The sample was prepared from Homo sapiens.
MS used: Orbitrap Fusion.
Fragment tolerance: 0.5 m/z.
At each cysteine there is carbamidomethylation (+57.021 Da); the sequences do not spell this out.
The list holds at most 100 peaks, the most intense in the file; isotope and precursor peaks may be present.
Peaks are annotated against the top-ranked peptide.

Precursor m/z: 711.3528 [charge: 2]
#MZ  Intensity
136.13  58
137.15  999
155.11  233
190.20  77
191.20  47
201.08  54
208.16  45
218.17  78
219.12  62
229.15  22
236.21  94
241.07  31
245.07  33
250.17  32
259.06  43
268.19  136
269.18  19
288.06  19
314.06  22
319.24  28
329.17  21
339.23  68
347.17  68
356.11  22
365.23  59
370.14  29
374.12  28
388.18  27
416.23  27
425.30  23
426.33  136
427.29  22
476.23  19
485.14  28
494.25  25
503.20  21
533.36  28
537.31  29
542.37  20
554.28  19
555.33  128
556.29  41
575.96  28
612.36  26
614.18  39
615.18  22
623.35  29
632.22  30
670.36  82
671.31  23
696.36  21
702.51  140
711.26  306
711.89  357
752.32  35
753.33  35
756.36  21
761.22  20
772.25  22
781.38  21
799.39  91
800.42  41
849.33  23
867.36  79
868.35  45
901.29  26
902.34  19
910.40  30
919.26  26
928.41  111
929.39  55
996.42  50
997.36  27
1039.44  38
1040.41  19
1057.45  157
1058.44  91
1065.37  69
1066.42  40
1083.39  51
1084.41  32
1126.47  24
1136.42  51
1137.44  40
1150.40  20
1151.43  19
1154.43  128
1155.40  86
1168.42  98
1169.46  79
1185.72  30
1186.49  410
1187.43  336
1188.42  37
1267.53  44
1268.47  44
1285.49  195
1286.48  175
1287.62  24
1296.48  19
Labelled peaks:
* 137.15 = y1-H2O
* 155.11 = y1
* 208.16 = a2
* 218.17 = b2-H2O
* 236.21 = b2
* 250.17 = y2-H2O
* 268.19 = y2
* 339.23 = y3
* 347.17 = b3-H2O
* 365.23 = b3
* 426.33 = y4
* 427.29 = y4 iso1
* 476.23 = b4-H2O
* 494.25 = b4
* 537.31 = y5-H2O
* 555.33 = y5
* 556.29 = y5 iso1
* 623.35 = b5
* 670.36 = y6
* 671.31 = y6 iso1
* 702.51 = precursor-H2O(2+)
* 752.32 = b6
* 781.38 = y7-H2O
* 799.39 = y7
* 800.42 = y7 iso1
* 849.33 = b7-H2O
* 867.36 = b7
* 868.35 = b7 iso1
* 910.40 = y8-H2O
* 928.41 = y8
* 929.39 = y8 iso1
* 996.42 = b8
* 997.36 = b8 iso1
* 1039.44 = y9-H2O
* 1057.45 = y9
* 1058.44 = y9 iso1
* 1065.37 = b9-H2O
* 1083.39 = b9
* 1084.41 = b9 iso1
* 1126.47 = a10
* 1136.42 = b10-H2O
* 1154.43 = b10
* 1155.40 = b10 iso1
* 1168.42 = y10-H2O
* 1186.49 = y10
* 1187.43 = y10 iso1
* 1285.49 = y11
* 1286.48 = y11 iso1
Top hit: K[Label:13C(6)15N(2)]VEEEEDESALK[Label:13C(6)15N(2)]
Assignment confidence: secure
Alternative assignments: none
Chemical formula: C46[13C]12H96N10[15N]4O26 | Theoretical neutral mass: 1420.6904 Da | Intensity explained: 69% | Protein match: DNA replication licensing factor MCM6 (MCM6, Q14566) | Position in protein: 733-744 | Protein's organism: Homo sapiens | Order not shown by the fragments: none